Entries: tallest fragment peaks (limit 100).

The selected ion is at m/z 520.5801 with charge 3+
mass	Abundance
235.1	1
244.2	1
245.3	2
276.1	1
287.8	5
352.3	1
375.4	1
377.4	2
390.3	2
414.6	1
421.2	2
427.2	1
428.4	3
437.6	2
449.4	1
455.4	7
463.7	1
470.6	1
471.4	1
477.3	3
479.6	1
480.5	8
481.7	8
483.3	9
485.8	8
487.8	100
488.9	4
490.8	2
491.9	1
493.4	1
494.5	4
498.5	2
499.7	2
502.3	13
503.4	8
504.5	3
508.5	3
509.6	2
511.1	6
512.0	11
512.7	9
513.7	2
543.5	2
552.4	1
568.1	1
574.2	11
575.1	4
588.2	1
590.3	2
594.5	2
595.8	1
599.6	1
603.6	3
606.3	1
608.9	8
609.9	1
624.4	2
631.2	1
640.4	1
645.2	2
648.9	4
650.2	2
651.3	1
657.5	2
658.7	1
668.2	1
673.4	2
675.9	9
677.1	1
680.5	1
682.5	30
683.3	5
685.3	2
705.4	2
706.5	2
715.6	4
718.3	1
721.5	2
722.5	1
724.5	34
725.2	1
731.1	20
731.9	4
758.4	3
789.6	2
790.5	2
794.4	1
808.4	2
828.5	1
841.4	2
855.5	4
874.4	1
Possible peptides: {"VPFMNEHDSLTNR": "99%"}
PTMs: none | Matched intensity: 40% | Backbone bonds with an ion: 6 of 12 | Order taken from the database: N5-H7, S9-R13
Ion assignments:
| m/z | ion |
|---|---|
| 590.3 | y5 |
| 705.4 | y6 |
| 543.5 | y9^2 |
| 608.9 | y10^2 |
| 682.5 | y11^2 |
| 731.1 | y12^2 |
| 487.8 | y12^3 |
| 855.5 | b7 |
| 428.4 | b7^2 |
| 485.8 | b8^2 |

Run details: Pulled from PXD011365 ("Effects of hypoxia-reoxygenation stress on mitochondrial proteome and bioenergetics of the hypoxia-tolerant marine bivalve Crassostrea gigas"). Source organism: Magallana gigas. Proteins were digested with trypsin. MS2 resolution: low (0.5 m/z tolerance).